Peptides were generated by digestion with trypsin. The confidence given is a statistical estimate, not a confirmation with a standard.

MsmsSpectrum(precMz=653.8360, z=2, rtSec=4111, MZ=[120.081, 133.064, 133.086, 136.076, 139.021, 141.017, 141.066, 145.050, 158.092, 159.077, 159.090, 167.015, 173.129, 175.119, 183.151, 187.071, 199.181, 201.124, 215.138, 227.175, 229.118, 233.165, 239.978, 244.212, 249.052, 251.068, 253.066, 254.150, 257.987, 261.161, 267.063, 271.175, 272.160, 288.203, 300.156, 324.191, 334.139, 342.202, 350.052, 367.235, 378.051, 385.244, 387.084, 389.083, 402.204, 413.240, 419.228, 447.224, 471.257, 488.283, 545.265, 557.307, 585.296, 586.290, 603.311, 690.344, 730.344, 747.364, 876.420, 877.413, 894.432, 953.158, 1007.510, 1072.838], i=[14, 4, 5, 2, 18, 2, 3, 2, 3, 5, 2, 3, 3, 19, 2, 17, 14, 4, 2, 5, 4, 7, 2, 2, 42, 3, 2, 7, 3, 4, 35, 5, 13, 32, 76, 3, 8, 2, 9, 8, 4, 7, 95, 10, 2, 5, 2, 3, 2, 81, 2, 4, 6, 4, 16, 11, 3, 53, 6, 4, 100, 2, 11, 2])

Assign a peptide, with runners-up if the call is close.
ADLIFGSN(+0.98)AELR
Confidence: 0.99

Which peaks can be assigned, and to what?
- 894.432: y8
- 488.283: y4
- 300.156: b3
- 747.364: y7
- 288.203: y2
- 175.119: y1
- 187.071: b2
- 603.311: y5
- 199.181: int. LI-28
- 120.081: immonium F
- 272.160: a3
- 690.344: y6
- 1007.510: y9
- 233.165: int. IF-28
- 385.244: a4
- 876.420: y8-18
- 585.296: y5-18
- 413.240: b4
- 271.175: y2-17
- 227.175: int. LI
- 159.077: a2
- 261.161: int. IF
- 877.413: y8-17
- 201.124: int. DL-28
- 229.118: int. DL
- 158.092: y1-17
- 730.344: y7-17
- 471.257: y4-17
- 342.202: int. DLI

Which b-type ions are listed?
b2, b3 and b4.

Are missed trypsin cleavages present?
No site was missed.

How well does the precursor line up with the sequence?
Computed m/z 653.8355, giving +0.7 ppm error.

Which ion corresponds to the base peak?
The peak at m/z 894.432 is y8: the last 8 residues (FGSNAELR), charge 1+.